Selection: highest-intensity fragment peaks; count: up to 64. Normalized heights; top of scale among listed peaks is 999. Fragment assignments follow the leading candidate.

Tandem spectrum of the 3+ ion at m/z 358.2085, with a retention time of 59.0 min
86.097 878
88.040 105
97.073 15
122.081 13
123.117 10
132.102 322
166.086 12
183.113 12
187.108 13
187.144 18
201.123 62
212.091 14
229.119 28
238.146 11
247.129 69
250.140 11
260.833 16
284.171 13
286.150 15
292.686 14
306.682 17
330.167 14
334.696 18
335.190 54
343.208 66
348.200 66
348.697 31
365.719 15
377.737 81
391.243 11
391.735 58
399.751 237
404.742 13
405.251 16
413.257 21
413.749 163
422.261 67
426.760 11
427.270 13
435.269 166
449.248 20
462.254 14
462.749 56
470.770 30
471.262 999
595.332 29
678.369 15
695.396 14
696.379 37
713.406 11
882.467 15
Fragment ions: y1 +I = 132.10 | y2 +D = 247.13 | b2 +RE = 286.15 | b4(2+) +RG = 250.14 | b5(2+) +I = 306.68 | b6 +T = 713.41 | b7(2+) +I = 413.75 | b8(2+) +D = 471.26 | y2-H2O = 229.12 | b5-NH3 = 595.33 | b6-H2O = 695.40 | b6-NH3 = 696.38 | b6-H2O(2+) = 348.20 | b6-NH3(2+) = 348.70 | b7-H2O(2+) = 404.74 | b8-H2O(2+) = 462.25 | b8-NH3(2+) = 462.75 | int. TID = 330.17 | imm(L/I) = 86.10 | imm(D) = 88.04
Candidate: RERGITIDI, probability 65%; else RERGITLDL, probability 35%
The I/L forms fit the peaks equally well.
Precursor neutral mass: 1071.604 Da

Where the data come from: Origin (species): Homo sapiens. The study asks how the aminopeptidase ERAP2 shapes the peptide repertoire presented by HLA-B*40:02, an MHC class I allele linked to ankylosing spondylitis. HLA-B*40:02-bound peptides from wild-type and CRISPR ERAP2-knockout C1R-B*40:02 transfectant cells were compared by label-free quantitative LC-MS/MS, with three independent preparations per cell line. Conditions of this sample: strain: HMy2.C1R transfected with HLA-B*40:02; material: B lymphoblastoid cells; extract: HLA class I-bound peptides (W6/32 immunoaffinity, acid elution). These are peptides measured without any protease digest. Tandem mass spectra were obtained on Q Exactive by means of HCD fragmentation.